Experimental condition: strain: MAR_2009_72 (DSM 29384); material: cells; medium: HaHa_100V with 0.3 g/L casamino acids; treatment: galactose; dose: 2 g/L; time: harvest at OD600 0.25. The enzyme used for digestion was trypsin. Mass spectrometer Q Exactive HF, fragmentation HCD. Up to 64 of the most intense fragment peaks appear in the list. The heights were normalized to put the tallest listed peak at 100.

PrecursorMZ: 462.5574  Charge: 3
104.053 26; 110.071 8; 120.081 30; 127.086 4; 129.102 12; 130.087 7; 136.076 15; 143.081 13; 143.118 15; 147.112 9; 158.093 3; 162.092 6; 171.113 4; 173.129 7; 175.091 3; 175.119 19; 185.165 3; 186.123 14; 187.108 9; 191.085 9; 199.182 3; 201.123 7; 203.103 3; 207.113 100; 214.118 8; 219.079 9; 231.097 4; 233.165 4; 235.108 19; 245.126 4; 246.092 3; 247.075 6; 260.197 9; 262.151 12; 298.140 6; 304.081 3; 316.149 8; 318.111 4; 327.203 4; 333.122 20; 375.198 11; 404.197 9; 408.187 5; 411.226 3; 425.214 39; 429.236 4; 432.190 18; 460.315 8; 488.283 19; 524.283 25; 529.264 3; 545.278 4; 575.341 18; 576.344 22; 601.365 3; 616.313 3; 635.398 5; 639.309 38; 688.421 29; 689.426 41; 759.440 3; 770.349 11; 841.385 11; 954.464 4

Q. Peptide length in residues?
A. The peptide has 12 residues.

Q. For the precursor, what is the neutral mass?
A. It comes to 1384.650 Da, via (m/z − 1.00728) × 3.

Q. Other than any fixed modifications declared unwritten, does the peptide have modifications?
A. No modification to report.

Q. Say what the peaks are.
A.
175.12 y1 +R
262.15 y2 +S
425.21 y3 +Y
524.28 y4 +V
639.31 y5 +D
770.35 y6 +M
841.39 y7 +A
954.46 y8 +I
219.08 b2 +SM
333.12 b3 +N
432.19 b4 +V
545.28 b5 +I
616.31 b6 +A
158.09 y1-NH3
245.13 y2-NH3
408.19 y3-NH3
191.09 a2
404.20 a4
318.11 int AMD
327.20 int NVI
104.05 M immonium
136.08 Y immonium

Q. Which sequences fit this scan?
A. SMNVIAMDVYSR 0.99

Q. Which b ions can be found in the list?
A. b2, b3, b4, b5 and b6.

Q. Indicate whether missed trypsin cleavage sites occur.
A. No missed sites.

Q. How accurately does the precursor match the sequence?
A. Calculated m/z: 462.5566; error: +1.8 ppm.